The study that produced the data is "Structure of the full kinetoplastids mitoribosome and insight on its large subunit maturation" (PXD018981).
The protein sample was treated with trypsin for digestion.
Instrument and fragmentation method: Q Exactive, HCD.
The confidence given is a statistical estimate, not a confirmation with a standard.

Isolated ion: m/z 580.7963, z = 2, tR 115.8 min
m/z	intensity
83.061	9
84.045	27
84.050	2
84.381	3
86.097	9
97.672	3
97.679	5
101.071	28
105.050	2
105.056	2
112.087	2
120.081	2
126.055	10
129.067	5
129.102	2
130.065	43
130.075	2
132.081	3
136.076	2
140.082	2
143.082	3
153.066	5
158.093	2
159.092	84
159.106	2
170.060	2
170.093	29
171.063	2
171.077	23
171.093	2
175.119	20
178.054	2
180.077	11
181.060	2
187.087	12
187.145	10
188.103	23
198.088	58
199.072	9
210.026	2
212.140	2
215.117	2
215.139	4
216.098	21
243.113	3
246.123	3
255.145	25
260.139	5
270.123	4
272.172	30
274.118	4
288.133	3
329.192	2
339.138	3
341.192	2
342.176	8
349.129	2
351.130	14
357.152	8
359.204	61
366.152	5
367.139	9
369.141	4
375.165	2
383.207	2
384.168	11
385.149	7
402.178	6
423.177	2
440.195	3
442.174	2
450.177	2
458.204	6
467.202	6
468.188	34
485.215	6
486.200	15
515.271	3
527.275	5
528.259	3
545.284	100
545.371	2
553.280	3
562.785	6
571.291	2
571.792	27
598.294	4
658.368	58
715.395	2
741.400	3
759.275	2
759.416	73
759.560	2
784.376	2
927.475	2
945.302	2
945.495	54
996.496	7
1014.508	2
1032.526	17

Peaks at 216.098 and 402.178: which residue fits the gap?
Here the gap is 186.080, a match for tryptophan (W) with its residue mass of 186.079.

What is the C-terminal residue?
That is arginine (R).

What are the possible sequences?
{"QSWTLWSPR": "high"}

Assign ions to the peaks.
- 545.284: y4
- 159.092: Imm-W
- 759.416: y6
- 359.204: y3
- 198.088: b2-H2O
- 658.368: y5
- 945.495: y7
- 272.172: y2
- 101.071: a1
- 571.792: p-H2O^2
- 84.045: Imm-Q-NH3
- 255.145: y2-NH3
- 188.103: a2
- 216.098: b2
- 175.119: y1
- 1032.526: y8
- 486.200: b4-NH3
- 384.168: b3-H2O
- 187.145: internal TL-CO
- 86.097: Imm-L/I
- 199.072: b2-NH3
- 342.176: y3-NH3
- 385.149: b3-NH3
- 402.178: b3
- 485.215: b4-H2O
- 260.139: internal WT-CO
- 527.275: y4-H2O
- 598.294: b5-H2O
- 270.123: internal WT-H2O
- 274.118: internal SW
- 215.139: internal TL
- 528.259: y4-NH3
- 741.400: y6-H2O
- 246.123: internal SW-CO
- 288.133: internal WT
- 112.087: Imm-R-NH3
- 784.376: b6-H2O
- 375.165: internal SWT
- 1014.508: y8-H2O
- 341.192: y3-H2O
- 158.093: y1-NH3

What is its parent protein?
Phosphotyrosine protein phosphatase I domain-containing protein (LtaPh_0102000, A0A640K8P2, Leishmania tarentolae), residues 225 to 233.

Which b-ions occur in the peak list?
b2 and b3.

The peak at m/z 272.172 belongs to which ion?
You are looking at y2 at m/z 272.172, which corresponds to the last 2 residues (PR), charge 1+.